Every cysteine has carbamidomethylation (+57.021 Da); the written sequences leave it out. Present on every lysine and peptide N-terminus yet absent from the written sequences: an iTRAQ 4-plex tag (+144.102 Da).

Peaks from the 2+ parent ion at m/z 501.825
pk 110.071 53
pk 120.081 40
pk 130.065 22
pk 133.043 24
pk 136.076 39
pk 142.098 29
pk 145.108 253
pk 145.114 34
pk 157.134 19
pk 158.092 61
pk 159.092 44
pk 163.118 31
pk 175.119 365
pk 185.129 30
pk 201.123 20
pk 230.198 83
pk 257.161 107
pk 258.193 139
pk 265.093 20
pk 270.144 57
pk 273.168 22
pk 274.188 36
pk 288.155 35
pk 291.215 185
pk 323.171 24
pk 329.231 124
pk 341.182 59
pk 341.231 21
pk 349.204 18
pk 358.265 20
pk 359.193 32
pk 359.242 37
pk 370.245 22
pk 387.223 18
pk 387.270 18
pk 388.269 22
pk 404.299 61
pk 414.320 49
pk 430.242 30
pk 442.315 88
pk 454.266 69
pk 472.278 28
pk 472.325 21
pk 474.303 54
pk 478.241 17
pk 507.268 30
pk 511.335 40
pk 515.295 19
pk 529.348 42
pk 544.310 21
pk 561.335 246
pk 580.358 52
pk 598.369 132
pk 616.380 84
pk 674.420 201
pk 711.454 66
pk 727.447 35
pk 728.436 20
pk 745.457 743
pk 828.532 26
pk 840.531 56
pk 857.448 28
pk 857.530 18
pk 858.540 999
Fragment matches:
145.108,tag ion
157.134,int. AI-CO
158.092,y1-NH3+
175.119,y1+
185.129,int. AI
201.123,int. IS
230.198,a1+
257.161,y2-NH3+
258.193,b1+
270.144,int. ISS-H2O
274.188,y2+
288.155,int. ISS
329.231,b2+
359.193,int. AISS
370.245,y3-NH3+
387.223,int. SSIV
387.270,y3+
414.320,a3+
442.315,b3+
474.303,y4+
511.335,b4-H2O+
529.348,b4+
544.310,y5-NH3+
561.335,y5+
598.369,b5-H2O+
616.380,b5+
674.420,y6+
711.454,b6-H2O+
727.447,y7-H2O+
728.436,y7-NH3+
745.457,y7+
828.532,b7+
Suggested sequence: LAISSIVR (confidence 99%)
PTMs: only the fixed ones
Elemental formula: C42[13C]3H83N12[15N]O12
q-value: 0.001
Source protein: Phosphatidate cytidylyltransferase, mitochondrial (Tamm41, Q3TUH1)
Position in protein: 291-298
Protein's organism: Mus musculus
Measured neutral mass: 1001.635 Da

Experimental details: The sample analysed here came from Mus musculus. The sample: material: sperm; itraq mix: Cmtm4 knockout and wild type. Digestion enzyme: trypsin. Spectrometer: Q Exactive.